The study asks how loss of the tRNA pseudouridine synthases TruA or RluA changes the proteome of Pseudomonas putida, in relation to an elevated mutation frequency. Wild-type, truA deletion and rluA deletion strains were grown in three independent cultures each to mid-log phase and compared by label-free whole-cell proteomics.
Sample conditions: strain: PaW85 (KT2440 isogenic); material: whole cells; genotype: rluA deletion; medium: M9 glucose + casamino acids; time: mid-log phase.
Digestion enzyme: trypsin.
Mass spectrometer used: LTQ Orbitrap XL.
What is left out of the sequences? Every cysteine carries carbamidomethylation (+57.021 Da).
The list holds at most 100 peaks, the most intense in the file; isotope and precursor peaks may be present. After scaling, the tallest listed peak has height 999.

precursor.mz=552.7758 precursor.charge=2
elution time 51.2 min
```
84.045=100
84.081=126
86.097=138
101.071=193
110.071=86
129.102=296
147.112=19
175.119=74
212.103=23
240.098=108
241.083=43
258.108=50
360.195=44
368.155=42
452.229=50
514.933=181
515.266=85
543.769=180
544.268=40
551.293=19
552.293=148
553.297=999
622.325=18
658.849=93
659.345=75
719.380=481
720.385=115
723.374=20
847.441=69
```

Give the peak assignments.
y1+ = 175.119; y3+ = 452.229; y5+ = 622.325; y6+ = 719.380; y6++ = 360.195; y7+ = 847.441; b2+ = 258.108; b2-H2O+ = 240.098; b2-NH3+ = 241.083; b3-H2O+ = 368.155; a1+ = 101.071; precursor-H2O++ = 543.769; immonium E-H2O = 84.045; precursor-H2O++ M+1 = 544.268; y6+ M+1 = 720.385

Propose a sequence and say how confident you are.
QEQPAVNYR (99%)

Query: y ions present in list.
y1, y3, y5, y6 and y7.

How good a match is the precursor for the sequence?
Error in ppm: +1.0 (calculated m/z 552.7753).

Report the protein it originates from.
Cell division protein FtsZ (ftsZ, Q59692), residues 348 to 356.

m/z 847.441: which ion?
m/z 847.441 is assigned as y7+, that is, the last 7 residues (QPAVNYR), charge 1+.